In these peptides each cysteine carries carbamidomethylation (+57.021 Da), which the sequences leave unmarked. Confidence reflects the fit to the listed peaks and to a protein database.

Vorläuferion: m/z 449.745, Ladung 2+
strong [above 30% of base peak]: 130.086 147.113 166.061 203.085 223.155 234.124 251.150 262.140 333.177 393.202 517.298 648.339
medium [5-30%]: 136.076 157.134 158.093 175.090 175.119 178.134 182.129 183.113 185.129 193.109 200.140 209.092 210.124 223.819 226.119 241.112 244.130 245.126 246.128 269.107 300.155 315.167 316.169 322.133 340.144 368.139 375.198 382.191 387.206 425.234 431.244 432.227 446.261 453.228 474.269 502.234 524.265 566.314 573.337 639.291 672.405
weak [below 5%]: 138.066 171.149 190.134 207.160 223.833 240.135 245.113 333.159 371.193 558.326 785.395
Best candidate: LHMAIADK
Confidence: 0.99
Alternative assignments: n/a
Mods: none | Chemical formula: C39H67N11O11S | Calculated monoisotopic mass: 897.4742 Da | Cleavages seen: 7 of 7 | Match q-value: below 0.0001
Assigned peaks: y1-NH3 (130.09), y1 (147.11), int. AI-CO (157.13), int. MA-CO (175.09), int. AI (185.13), int. MA (203.09), a2 (223.16), int. HM-CO (241.11), y2-H2O (244.13), y2-NH3 (245.11), b2 (251.15), y2 (262.14), int. HM (269.11), int. IAD (300.16), y3-H2O (315.17), int. MAI (316.17), y3 (333.18), int. HMA (340.14), int. AIAD (371.19), b3 (382.19), int. MAIA (387.21), y7 2+ (393.20), a4 (425.23), y4 (446.26), b4 (453.23), y5 (517.30), b5 (566.31), y6 (648.34), y7 (785.40)
Likely also present: QVVVVARE/2 at m/z 450.27, with y3 (375.20), y4 (474.27), y5 (573.34), y6 (672.41)

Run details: The origin of the sample is Cajanus cajan. The sample: material: leaf. Proteins were subjected to digestion with trypsin. The instrument in this experiment was Q Exactive HF.